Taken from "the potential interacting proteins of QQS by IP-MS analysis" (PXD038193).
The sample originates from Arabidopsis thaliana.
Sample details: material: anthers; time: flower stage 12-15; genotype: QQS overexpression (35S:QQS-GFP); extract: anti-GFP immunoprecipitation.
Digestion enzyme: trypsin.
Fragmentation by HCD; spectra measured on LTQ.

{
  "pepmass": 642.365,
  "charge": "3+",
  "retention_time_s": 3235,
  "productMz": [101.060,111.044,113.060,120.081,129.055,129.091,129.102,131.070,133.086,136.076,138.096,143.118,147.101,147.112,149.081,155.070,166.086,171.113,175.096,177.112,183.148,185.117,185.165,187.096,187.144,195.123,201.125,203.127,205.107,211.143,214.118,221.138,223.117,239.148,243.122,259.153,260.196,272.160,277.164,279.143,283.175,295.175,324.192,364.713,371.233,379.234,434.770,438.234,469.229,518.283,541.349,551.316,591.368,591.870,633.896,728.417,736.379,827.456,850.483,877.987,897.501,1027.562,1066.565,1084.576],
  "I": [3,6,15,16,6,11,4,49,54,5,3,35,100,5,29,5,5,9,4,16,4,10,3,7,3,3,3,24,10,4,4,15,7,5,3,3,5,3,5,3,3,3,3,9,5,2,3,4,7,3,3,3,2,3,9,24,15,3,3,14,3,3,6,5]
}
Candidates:
#1 GITLRPPDFSIPLEELK, 99%
PTMs: none | Formula: C89H145N21O26 | Matched intensity: 25% | Cleavages seen: 10 of 16 | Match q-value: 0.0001 | Stretches of unproven order: G1-I2, L4-R5, P6-D8, F9-S10, P12-L13
Marked peaks:
- 120.081: Imm-F
- 129.102: y1-H2O
- 143.118: a2
- 147.112: y1
- 171.113: b2
- 195.123: y3++
- 260.196: y2
- 272.160: b3
- 364.713: y6++
- 371.233: y3-H2O
- 469.229: internal PLEE
- 518.283: y4
- 541.349: b5
- 728.417: y6
- 827.456: y14++
- 850.483: b8
- 877.987: y15++
- 1066.565: b10-H2O
- 1084.576: b10